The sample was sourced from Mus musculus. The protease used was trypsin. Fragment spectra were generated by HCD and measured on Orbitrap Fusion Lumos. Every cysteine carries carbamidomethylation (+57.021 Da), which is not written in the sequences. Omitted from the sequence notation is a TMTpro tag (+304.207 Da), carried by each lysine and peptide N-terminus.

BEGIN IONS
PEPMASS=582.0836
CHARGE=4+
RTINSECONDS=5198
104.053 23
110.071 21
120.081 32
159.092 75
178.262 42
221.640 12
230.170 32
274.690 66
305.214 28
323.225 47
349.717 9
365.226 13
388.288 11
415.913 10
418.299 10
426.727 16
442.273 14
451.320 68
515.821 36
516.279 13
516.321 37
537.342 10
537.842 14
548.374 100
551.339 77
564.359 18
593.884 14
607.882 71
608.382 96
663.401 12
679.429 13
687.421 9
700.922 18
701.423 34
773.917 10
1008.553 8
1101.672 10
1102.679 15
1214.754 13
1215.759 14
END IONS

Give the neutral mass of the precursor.
M = (m/z − 1.00728) × 4 = 2324.305 Da.

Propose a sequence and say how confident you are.
RINTLQAIWMMDPK
P(correct): 99%

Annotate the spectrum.
- imm(M), 104.053
- imm(W), 159.092
- y2++, 274.690
- intact tag, 305.214
- y1, 451.320
- b6++, 515.821
- b6++ isotope, 516.321
- y2, 548.374
- b7++, 551.339
- b8++, 607.882
- b8++ isotope, 608.382
- y3, 663.401
- b9++, 700.922
- b7, 1101.672
- b8, 1214.754
- b8 isotope, 1215.759